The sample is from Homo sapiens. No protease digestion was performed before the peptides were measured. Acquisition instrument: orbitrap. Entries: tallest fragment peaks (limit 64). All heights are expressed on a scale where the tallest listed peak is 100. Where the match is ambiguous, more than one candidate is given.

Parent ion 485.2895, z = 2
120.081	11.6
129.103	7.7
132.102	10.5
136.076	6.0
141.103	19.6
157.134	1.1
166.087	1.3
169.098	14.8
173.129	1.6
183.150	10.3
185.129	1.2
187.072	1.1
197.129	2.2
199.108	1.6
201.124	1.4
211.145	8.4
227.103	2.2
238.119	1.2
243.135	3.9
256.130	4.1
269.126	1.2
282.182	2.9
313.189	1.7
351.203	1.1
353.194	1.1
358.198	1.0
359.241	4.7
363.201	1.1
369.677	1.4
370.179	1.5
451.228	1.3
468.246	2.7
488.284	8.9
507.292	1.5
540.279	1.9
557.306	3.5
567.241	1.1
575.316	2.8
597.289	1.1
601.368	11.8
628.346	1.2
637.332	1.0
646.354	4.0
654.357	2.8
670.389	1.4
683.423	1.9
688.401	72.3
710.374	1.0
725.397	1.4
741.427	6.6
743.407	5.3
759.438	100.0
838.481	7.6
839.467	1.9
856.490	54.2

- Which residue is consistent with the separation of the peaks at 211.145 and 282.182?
  Between the peaks lies a gap of 71.037, matching alanine (A), for which the residue mass is 71.037.

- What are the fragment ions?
  132.102	y1
359.241	y3
488.284	y4
601.368	y5
688.401	y6
759.438	y7
856.490	y8
211.145	b2
282.182	b3
838.481	b8
185.129	y2-18
670.389	y6-18
741.427	y7-18
839.467	y8-17
351.203	b4-18
183.150	a2
141.103	internal-PA-28
169.098	internal-PA
173.129	internal-SL-28
201.124	internal-SL
238.119	internal-PAS-18
243.135	internal-LE
256.130	internal-PAS
654.357	internal-PASLER

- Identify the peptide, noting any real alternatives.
  LPASLERAL
Certainty: confident

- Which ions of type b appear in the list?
  b2, b3 and b8.

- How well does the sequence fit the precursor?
  Against the calculated m/z of 485.2900, the error is -1.1 ppm.